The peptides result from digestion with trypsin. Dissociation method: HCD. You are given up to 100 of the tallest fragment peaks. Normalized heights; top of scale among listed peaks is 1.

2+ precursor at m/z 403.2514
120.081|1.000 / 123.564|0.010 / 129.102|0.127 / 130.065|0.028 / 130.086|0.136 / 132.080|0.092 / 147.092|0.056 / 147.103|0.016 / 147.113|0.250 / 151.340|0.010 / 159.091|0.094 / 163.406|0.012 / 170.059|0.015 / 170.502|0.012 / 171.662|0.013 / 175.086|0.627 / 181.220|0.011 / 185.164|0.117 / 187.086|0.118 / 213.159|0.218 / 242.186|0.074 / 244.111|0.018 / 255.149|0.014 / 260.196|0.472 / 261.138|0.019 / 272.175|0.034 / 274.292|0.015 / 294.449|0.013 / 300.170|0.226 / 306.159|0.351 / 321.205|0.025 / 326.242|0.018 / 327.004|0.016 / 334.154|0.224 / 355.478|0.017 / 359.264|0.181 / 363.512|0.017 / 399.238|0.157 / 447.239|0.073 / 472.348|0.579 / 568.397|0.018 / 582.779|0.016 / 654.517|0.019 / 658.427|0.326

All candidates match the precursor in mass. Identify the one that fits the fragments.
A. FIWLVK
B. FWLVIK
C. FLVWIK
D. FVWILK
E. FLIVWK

It's B: FWLVIK. Matching b and y ions: 4 for A, 7 for B, 3 for C, 3 for D and 2 for E.

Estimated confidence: firm, 98%
Assigned peaks:
- Imm-F, 120.081
- y1-18, 129.102
- y1-17, 130.086
- y1, 147.113
- Imm-W, 159.091
- LV-28 internal, 185.164
- LV internal, 213.159
- y2-18, 242.186
- y2, 260.196
- WL-28 internal, 272.175
- WL internal, 300.170
- a2, 306.159
- y5-17^2+, 321.205
- LVI internal, 326.242
- b2, 334.154
- y3, 359.264
- WLV internal, 399.238
- b3, 447.239
- y4, 472.348
- y5, 658.427